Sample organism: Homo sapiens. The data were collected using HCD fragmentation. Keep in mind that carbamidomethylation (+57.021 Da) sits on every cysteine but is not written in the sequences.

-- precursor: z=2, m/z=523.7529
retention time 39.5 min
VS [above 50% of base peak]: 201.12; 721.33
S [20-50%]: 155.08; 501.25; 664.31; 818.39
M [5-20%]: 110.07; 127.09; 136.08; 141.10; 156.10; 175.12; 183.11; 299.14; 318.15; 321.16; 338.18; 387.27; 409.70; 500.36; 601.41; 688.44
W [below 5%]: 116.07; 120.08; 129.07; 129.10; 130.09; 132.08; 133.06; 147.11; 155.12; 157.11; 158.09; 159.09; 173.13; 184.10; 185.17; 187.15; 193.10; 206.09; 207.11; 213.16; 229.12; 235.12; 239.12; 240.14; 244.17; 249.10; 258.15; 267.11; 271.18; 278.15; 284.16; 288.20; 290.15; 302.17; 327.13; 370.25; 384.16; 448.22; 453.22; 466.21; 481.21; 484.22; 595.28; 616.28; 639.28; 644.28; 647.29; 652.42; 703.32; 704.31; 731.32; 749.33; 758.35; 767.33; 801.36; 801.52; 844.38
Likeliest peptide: DIPGYYYR - 70%; DLPGYYYR - 30%
Neutral mass: 1045.491 Da
Peak assignments, taking the likeliest candidate:
- internal PG-CO, 127.09
- immonium Y, 136.08
- internal PG, 155.08
- y1-H2O, 157.11
- y1-NH3, 158.09
- y1, 175.12
- a2, 201.12
- b2, 229.12
- internal YY-CO, 299.14
- internal PGY, 318.15
- y2-NH3, 321.16
- internal YY, 327.13
- y2, 338.18
- internal GYY, 384.16
- y6²⁺, 409.70
- internal PGYY, 481.21
- y3-NH3, 484.22
- y3, 501.25
- internal PGYYY, 644.28
- y4-NH3, 647.29
- y4, 664.31
- y5-NH3, 704.31
- y5, 721.33
- y6-NH3, 801.36
- y6, 818.39